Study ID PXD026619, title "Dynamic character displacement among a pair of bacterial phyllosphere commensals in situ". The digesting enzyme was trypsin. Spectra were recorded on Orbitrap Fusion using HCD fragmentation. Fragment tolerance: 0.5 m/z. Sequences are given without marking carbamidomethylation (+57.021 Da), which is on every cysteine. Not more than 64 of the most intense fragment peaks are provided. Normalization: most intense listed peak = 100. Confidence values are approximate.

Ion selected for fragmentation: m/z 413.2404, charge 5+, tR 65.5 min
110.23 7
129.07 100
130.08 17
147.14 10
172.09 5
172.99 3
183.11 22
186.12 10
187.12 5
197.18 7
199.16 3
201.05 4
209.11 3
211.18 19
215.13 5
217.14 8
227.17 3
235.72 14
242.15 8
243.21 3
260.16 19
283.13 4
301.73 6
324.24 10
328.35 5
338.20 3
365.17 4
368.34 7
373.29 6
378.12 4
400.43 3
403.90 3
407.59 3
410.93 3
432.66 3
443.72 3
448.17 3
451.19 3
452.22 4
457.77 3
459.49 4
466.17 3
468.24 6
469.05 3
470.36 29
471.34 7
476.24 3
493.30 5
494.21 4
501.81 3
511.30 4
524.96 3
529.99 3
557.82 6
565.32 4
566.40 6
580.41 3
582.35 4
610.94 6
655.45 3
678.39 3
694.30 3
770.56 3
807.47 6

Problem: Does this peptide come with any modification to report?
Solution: No reportable modification.

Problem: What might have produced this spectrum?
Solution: MLKIENLHAEIDGKPILK (confidence 99%)

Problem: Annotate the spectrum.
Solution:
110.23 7 ?
129.07 100 y1-H2O
130.08 17 ?
147.14 10 y1
172.09 5 ?
172.99 3 ?
183.11 22 ?
186.12 10 ?
187.12 5 ?
197.18 7 ?
199.16 3 ?
201.05 4 ?
209.11 3 ?
211.18 19 ?
215.13 5 ?
217.14 8 a2
227.17 3 b2-H2O
235.72 14 y4(2+)
242.15 8 y2-H2O
243.21 3 ?
260.16 19 y2
283.13 4 ?
301.73 6 ?
324.24 10 ?
328.35 5 ?
338.20 3 ?
365.17 4 ?
368.34 7 ?
373.29 6 ?
378.12 4 ?
400.43 3 ?
403.90 3 ?
407.59 3 ?
410.93 3 ?
432.66 3 ?
443.72 3 ?
448.17 3 ?
451.19 3 ?
452.22 4 ?
457.77 3 ?
459.49 4 ?
466.17 3 ?
468.24 6 ?
469.05 3 ?
470.36 29 y4
471.34 7 y4 M+1
476.24 3 ?
493.30 5 ?
494.21 4 ?
501.81 3 ?
511.30 4 ?
524.96 3 ?
529.99 3 ?
557.82 6 ?
565.32 4 ?
566.40 6 ?
580.41 3 y5-H2O
582.35 4 ?
610.94 6 y11(2+)
655.45 3 y6
678.39 3 ?
694.30 3 ?
770.56 3 y7
807.47 6 ?

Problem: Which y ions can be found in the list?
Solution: y1, y2, y4, y6, y7 and y11.

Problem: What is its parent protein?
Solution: Cysteine desulfurase (sufC, A0A147IWG6, Sphingomonas sanguinis), residues 1 to 18.

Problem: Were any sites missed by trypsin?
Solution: 1 left uncut: after K3.

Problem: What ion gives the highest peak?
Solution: The peak at m/z 129.07 is y1-H2O: the last residue (K), charge 1+ after loss of water.